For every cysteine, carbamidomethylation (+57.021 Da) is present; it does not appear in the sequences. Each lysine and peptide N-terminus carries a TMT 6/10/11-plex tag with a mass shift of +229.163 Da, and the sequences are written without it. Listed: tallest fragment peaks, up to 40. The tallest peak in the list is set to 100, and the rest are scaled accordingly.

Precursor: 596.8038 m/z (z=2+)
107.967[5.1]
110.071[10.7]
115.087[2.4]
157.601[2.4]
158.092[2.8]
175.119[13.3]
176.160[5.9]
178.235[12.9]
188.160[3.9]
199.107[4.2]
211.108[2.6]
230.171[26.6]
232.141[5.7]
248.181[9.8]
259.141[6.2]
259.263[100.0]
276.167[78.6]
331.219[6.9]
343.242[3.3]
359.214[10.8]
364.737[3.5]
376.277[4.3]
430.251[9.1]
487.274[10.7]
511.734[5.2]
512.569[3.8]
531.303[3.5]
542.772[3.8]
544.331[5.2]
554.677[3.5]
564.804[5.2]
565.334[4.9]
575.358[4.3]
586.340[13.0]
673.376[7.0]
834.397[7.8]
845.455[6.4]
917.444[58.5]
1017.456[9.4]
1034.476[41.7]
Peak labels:
* 175.119 = y(1) +R
* 276.167 = y(2) +T
* 834.397 = y(8)
* 359.214 = b(1) +E
* 430.251 = b(2) +A
* 487.274 = b(3) +G
* 586.340 = b(4) +V
* 673.376 = b(5) +S
* 917.444 = b(7) +ED
* 158.092 = y(1)-NH3
* 259.141 = y(2)-NH3
* 331.219 = a(1)
* 230.171 = cleaved tag
Proposed peptides:
1. EAGVSEDTR (firm)
PTMs: only the fixed ones
Formula: C45[13C]4H82N13[15N]O20
Precursor mass error: -0.3 ppm
Explained intensity: 48%
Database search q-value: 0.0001
Taxon: Bacillus subtilis
Neutral mass: 1191.593 Da
Order taken from the database: E6-D7

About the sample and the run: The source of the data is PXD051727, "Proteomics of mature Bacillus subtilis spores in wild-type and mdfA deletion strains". The biological material was derived from Bacillus subtilis PY79. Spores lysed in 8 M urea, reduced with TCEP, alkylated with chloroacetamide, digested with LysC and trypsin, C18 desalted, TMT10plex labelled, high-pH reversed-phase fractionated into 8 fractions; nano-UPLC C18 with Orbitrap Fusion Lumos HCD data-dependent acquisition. Recorded for this sample: strain: PY79; material: mature spores; extract: high pH reversed-phase peptide fraction; fraction: 3. The protein sample was treated with trypsin for digestion.